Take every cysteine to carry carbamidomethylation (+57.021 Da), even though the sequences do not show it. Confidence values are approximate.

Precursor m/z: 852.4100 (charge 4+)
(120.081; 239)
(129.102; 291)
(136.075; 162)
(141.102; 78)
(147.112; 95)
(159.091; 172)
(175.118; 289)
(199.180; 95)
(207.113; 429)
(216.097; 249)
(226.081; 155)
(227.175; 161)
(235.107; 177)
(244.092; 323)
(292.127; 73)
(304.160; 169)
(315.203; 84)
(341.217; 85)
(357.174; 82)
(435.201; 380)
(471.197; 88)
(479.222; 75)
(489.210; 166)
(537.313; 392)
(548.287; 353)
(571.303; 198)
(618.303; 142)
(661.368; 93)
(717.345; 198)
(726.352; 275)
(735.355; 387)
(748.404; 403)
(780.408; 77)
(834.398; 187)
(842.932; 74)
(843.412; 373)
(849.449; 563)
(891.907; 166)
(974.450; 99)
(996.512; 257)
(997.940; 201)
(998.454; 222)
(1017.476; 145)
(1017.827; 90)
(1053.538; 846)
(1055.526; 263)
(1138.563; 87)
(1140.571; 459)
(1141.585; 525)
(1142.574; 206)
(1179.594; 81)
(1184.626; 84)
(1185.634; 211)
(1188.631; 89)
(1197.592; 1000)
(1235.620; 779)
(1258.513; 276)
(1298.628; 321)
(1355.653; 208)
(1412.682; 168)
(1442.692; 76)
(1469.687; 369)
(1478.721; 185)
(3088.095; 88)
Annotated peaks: y11 = 1197.592; y9 = 1053.538; y7 = 849.449; y10 = 1140.571; internal SF-CO = 207.113; y6 = 748.404; y15++ = 735.355; y3 = 435.201; b15-H2O++ = 843.412; y15 = 1469.687; y4 = 548.287; internal DQ = 244.092; y12 = 1298.628; y1 = 175.118; y15-H2O++ = 726.352; y8 = 996.512; internal GGT = 216.097; imm. F = 120.081; y13 = 1355.653; internal SF = 235.107; y2 = 304.160; y14 = 1412.682; internal LL = 227.175; b19-H2O++ = 1017.476; internal LL-CO = 199.180; y5 = 661.368; internal SFG = 292.127
Candidate peptides:
1) LSDQCTGLQGFLVFHSFGGGTGSGFTSLLMER | 90%
Modifications: only the fixed ones | Formula: C150H228N40O47S2 | Precursor error: -0.4 ppm | Matched intensity: 57% | Measured neutral mass: 3405.611 Da | Residues the ladder does not order: L1-F17

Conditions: The sample was prepared from Homo sapiens. The protease used was trypsin. Fragmentation = HCD.